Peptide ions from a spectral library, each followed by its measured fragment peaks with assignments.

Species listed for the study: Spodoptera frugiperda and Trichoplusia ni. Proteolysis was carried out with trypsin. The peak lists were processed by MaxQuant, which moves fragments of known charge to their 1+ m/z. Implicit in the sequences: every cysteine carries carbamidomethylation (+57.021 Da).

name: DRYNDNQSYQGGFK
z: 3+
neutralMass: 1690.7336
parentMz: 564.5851
#MZ	Height	annotation
120.081	6	imm(F)
129.102	8	y1-H2O
130.086	4	y1-NH3
136.076	29	imm(Y)
147.113	11	y1
223.109	7
230.078	5	internal ND
243.109	2	internal NQ
255.109	12	b2-NH3
272.136	13	b2
292.129	5	internal YQ
294.183	7	y2
332.637	2	b5 2+
349.631	6
351.202	9	y3
372.144	7
372.637	4
380.657	4	b6-H2O 2+
389.660	8	b6 2+
390.169	2
408.225	52	y4
435.199	9	b3
445.178	2	b7-NH3 2+
448.721	5	y8-H2O 2+
453.692	6	b7 2+
457.675	2
466.186	5
479.688	8
480.178	10
488.693	9	b8-NH3 2+
518.270	9
519.257	34	y5-NH3
536.284	39	y5
547.723	2
549.242	28	b4
553.573	2
647.256	4
664.267	71	b5
681.300	5
682.318	2	y6-NH3
699.348	65	y6
760.295	3	b6-H2O
761.285	11	b6-NH3
761.293	8
778.311	50	b6
786.378	100	y7
795.340	2
879.392	5
889.347	4	b7-NH3
897.417	19	y8-NH3
906.381	16	b7
914.439	9	y8
941.341	8
948.383	3
958.366	11
965.413	2	a8
975.402	5	b8-H2O
976.386	6	b8-NH3
993.409	7	b8
993.435	7
1076.416	4
1622.661	7
1639.687	12
1656.714	3
Confidence: very strong, 99%